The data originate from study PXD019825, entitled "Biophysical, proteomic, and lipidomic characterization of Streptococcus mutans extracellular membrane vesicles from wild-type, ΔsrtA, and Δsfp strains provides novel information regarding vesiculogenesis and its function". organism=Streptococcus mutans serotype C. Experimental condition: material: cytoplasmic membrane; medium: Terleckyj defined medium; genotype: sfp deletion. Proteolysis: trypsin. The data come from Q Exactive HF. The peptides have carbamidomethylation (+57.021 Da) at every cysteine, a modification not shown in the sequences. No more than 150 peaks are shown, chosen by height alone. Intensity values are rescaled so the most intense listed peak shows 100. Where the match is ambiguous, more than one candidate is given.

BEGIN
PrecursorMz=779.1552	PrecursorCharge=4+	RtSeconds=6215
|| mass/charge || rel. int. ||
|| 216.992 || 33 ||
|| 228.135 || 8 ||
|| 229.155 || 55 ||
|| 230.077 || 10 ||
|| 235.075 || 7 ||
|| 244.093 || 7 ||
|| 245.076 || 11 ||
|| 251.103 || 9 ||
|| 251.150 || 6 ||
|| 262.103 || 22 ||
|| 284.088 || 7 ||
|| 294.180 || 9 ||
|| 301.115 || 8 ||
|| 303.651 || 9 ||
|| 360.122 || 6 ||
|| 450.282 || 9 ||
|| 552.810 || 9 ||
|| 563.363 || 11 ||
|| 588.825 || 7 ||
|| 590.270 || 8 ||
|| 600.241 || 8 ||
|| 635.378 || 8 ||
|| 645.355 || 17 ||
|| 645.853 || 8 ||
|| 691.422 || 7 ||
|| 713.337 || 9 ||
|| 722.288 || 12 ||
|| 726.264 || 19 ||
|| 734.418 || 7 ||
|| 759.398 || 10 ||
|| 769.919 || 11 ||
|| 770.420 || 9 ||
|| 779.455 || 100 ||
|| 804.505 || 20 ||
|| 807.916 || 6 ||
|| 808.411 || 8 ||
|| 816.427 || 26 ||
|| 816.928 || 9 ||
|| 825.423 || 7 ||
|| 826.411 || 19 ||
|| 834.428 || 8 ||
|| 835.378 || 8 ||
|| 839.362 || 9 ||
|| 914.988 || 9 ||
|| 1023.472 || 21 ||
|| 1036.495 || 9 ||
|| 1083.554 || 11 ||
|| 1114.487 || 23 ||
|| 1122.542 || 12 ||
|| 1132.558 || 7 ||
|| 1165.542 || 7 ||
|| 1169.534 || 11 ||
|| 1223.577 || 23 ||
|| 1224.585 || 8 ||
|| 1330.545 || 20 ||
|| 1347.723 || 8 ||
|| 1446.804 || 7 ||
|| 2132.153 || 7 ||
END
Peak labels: 262.103 [y2], 1169.534 [y11], 450.282 [b4], 563.363 [b5], 691.422 [b6], 804.505 [b7], 552.810 [b10^2+], 645.355 [b13^2+], 759.398 [b15^2+], 816.427 [b16^2+], 244.093 [y2-H2O], 245.076 [y2-NH3], 301.115 [y3-H2O], 807.916 [b16-NH3^2+], 914.988 [b18-NH3^2+], 228.135 [internal GGL], 645.853 [b13^2+ isotope], 808.411 [b16-NH3^2+ isotope], 816.928 [b16^2+ isotope]
Peptide candidates:
- AKHLIQLANDAGGLDNITVALIHAESEGDQ | 90%
Precursor error: +4.1 ppm; Backbone bonds with an ion: 10 of 29; From protein: protein-serine/threonine phosphatase (IGS65_005505, A0AAX1K4X2); Location: 218-247; Species: Streptococcus mutans; Observed mass: 3112.592 Da; Order not shown by the fragments: A1-L4, A8-D10, A11-G13, L14-D15, I17-V19, A20-G28, D29-Q30